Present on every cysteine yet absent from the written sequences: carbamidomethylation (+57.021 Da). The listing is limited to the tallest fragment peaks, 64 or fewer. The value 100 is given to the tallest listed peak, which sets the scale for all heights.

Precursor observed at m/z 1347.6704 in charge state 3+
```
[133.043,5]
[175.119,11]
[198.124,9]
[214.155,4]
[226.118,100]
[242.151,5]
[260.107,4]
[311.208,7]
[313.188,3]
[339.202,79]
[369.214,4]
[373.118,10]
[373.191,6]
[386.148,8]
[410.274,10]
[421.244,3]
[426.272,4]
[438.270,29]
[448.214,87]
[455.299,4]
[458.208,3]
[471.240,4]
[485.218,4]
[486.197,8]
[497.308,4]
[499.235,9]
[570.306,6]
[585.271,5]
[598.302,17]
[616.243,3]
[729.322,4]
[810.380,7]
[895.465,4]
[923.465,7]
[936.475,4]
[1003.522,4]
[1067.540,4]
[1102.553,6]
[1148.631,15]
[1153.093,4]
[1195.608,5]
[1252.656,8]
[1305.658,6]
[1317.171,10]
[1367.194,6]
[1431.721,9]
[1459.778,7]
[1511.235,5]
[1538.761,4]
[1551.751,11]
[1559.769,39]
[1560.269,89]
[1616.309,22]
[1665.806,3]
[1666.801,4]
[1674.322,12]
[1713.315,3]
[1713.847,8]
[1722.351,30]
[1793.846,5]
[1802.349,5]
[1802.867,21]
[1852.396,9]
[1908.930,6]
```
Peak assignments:
  175.119 y1 +R
  448.214 y4 +GSE
  936.475 y8
  1148.631 y10 +IV
  1459.778 y13 +PVD
  1102.553 y19++
  1195.608 y21++ +SV
  1367.194 y24++ +TEL
  1511.235 y26++ +CQ
  1559.769 y27++ +P
  1616.309 y28++ +L
  1722.351 y30++ +PD
  1802.349 y31++ +C
  226.118 b2 +PQ
  339.202 b3 +I
  438.270 b4 +V
  598.302 b5 +C
  810.380 b7 +PD
  923.465 b8 +L
  1908.930 b17
  1713.847 y30-NH3++
  1793.846 y31-NH3++
  421.244 b4-NH3
  1674.322 b29-H2O++
  198.124 a2
  311.208 a3
  410.274 a4
  570.306 a5
  895.465 a8
  214.155 int(QI-CO)
  242.151 int(QI)
  260.107 int(VC)
  373.118 int(CPD)
  373.191 int(IVC)
  386.148 int(PCQ)
  499.235 int(LPCQ)
  616.243 int(PCQTE)
  729.322 int(PCQTEL)
  133.043 Imm-C(cam)
  1560.269 y27++ iso1
Best candidate: PQIVCPDLPCQTELSVAQCTQRPVDIVFLLDGSER
Certainty: 90%
PTMs: only the fixed ones
Chemical formula: C173H282N48O57S3
Theoretical neutral mass: 4039.9806 Da
Protein: Collagen alpha-2(VI) chain (COL6A2, P12110)
Location: 809-843
Order not shown by the fragments: P1-Q2, P6-D7, C10-Q11, T12-L14, S15-V16, Q18-R22, P23-D25, I26-V27, F28-D31, G32-E34

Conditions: The sample comes from Homo sapiens. Recorded for this sample: clinical group: histologically normal; time: fetal; material: testis; extract: basic reversed-phase peptide fractionation; method: basic reversed-phase fractionation, LTQ Orbitrap Elite; fraction: 22. Fragmentation: HCD.